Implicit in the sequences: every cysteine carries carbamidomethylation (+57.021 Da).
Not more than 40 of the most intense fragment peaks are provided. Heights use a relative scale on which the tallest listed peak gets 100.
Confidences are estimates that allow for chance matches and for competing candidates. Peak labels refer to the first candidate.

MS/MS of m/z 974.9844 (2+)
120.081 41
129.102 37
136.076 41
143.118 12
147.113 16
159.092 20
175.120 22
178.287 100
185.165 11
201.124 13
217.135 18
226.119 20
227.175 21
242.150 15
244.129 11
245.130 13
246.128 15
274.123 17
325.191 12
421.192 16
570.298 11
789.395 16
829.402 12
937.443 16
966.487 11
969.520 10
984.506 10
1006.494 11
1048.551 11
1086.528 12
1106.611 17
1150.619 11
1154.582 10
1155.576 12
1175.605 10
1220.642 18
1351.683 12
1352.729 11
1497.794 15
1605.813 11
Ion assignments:
147.11 → y(1) +K
1048.55 → y(9)
1220.64 → y(11) +AT
1351.68 → y(12) +M
129.10 → y(1)-H2O
789.40 → y(14)-H2O++
966.49 → prec-NH3++
120.08 → immonium F
Putative peptide: (-17.03)-QELPFMATENIIMAMVK, strong
Modifications: cyclisation to pyroglutamate on the N-terminus
Theoretical neutral mass: 1947.9508 Da
Explained intensity: 23%
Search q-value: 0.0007
Neutral mass: 1947.954 Da
Residues whose order the peaks leave open: Q1-F5, A7-T8, E9-V16

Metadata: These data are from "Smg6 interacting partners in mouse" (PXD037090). The sample originates from Mus musculus. The sample: material: chromatoid body from testis; genotype: Smg6 germ-cell conditional knockout (Ngn3-Cre); extract: DDX4 immunoprecipitation (chromatoid body isolation). The sample was digested using trypsin. The instrument was LTQ Orbitrap Elite, and the fragmentation method was HCD.